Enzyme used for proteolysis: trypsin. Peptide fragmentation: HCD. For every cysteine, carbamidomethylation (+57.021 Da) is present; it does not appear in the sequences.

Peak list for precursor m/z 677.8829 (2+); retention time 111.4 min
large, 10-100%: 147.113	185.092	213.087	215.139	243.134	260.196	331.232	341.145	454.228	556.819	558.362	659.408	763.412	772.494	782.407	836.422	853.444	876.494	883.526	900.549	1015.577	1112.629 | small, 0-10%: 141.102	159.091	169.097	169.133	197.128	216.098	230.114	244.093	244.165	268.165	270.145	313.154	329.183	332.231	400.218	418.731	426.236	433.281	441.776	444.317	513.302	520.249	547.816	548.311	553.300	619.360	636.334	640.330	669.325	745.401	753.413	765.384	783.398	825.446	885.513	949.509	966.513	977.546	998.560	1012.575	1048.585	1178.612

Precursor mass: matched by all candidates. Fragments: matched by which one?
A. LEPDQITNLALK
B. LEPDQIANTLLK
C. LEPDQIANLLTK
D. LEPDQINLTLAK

Answer A: LEPDQITNLALK.

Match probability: 0.99
Annotated peaks:
| m/z | ion |
|---|---|
| 147.113 | y1 |
| 185.092 | int. PD-CO |
| 213.087 | int. PD |
| 215.139 | a2 |
| 216.098 | int. TN |
| 243.134 | b2 |
| 244.093 | int. DQ |
| 260.196 | y2 |
| 329.183 | int. ITN |
| 331.232 | y3 |
| 341.145 | int. PDQ |
| 400.218 | int. TNLA |
| 441.776 | y8-H2O^2 |
| 444.317 | y4 |
| 454.228 | int. PDQI |
| 547.816 | y10-H2O^2 |
| 556.819 | y10^2 |
| 558.362 | y5 |
| 659.408 | y6 |
| 772.494 | y7 |
| 883.526 | y8-NH3 |
| 900.549 | y8 |
| 998.560 | y9-NH3 |
| 1015.577 | y9 |
| 1112.629 | y10 |